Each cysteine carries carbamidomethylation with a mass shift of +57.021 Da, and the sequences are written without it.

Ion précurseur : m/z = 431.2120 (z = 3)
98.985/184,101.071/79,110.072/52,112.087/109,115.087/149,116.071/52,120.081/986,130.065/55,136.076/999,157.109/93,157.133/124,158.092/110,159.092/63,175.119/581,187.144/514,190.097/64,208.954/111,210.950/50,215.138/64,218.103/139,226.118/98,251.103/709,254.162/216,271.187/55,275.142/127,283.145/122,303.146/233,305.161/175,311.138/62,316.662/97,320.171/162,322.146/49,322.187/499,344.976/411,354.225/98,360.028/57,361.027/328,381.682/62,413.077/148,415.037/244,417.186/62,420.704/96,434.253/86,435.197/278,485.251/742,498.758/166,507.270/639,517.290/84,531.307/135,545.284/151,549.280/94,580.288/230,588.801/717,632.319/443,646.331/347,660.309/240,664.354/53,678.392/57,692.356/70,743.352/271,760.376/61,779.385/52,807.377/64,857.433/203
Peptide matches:
1. N(+0.98)YRPQFYFR, probability 99%
Chemical formula: C62H82N16O15
Monoisotopic mass: 1290.6146 Da
Cleavages seen: 8 of 8
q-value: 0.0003
Order not shown by the fragments: none
Identified fragments:
ion	m/z
immonium Y	136.08
immonium F	120.08
y3	485.25
y8 2+	588.80
a2	251.10
y7 2+	507.27
y1	175.12
y2	322.19
y4	632.32
b3	435.20
y5-NH3	743.35
b5	660.31
y8-NH3 2+	580.29
int(RP)	254.16
y6	857.43
y2-NH3	305.16
y7-NH3 2+	498.76
int(YR)	320.17
int(YRPQ)	545.28
b3 2+	218.10
int(FY-CO)	283.15
y1-NH3	158.09
immonium R-NH3	112.09
int(PQ)	226.12
y4 2+	316.66
y6-NH3 2+	420.70
y1-H2O	157.11
immonium Q	101.07
b6	807.38
b3-H2O	417.19
int(FY)	311.14
y5	760.38
a6	779.39
b5-NH3 2+	322.15

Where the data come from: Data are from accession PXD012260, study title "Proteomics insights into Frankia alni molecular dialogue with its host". Sample source (organism): Frankia alni ACN14a. Sample conditions: strain: ACN14a. Proteins were cut into peptides with trypsin. Source instrument: Q Exactive.